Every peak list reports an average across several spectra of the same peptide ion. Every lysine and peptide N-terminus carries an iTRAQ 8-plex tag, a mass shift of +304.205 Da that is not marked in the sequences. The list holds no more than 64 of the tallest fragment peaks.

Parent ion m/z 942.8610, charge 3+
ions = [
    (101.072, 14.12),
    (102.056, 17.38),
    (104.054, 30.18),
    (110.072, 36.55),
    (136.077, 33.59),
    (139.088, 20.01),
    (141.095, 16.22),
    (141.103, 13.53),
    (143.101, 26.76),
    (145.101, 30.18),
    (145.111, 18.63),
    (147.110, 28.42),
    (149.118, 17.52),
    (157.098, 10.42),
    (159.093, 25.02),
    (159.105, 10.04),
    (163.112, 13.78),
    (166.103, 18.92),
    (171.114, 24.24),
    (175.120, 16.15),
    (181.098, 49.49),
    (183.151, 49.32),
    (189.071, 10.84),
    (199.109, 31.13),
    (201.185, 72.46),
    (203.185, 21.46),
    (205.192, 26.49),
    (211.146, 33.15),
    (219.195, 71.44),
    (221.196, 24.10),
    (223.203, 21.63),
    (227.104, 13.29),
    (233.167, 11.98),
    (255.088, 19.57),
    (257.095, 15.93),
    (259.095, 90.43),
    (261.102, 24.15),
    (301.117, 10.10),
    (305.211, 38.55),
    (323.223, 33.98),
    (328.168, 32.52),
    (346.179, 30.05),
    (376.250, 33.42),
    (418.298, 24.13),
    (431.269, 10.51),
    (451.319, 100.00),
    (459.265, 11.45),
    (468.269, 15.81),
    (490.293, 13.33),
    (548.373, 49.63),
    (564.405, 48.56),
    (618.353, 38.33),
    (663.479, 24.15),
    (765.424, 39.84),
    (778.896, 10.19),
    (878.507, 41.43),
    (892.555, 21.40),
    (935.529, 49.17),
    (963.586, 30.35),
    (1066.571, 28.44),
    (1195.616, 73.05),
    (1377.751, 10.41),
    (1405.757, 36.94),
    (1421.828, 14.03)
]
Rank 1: ANQFLGMEPLPTFIANDVIK
Est. probability: 99%
Matched intensity: 42%
Cleavages seen: 14 of 19
Protein: NADPH:quinone oxidoreductase MdaB (mdaB, P0AEY5)
Peak labels: imm Q 101.072, imm E 102.056, imm M 104.054, int(AND) 301.117, whole tag 305.211, int(PTF-H2O) 328.168, int(PTF) 346.179, b1 376.250, y1 451.319, int(LPTF) 459.265, b2 490.293, y2 564.405, b3 618.353, y3 663.479, b4 765.424, b5 878.507, y5 892.555, b6 935.529, y6 963.586, b7 1066.571, b8 1195.616, a10 1377.751, b10 1405.757, y10 1421.828

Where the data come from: Taxon: Escherichia coli. Method used for fragmentation: HCD.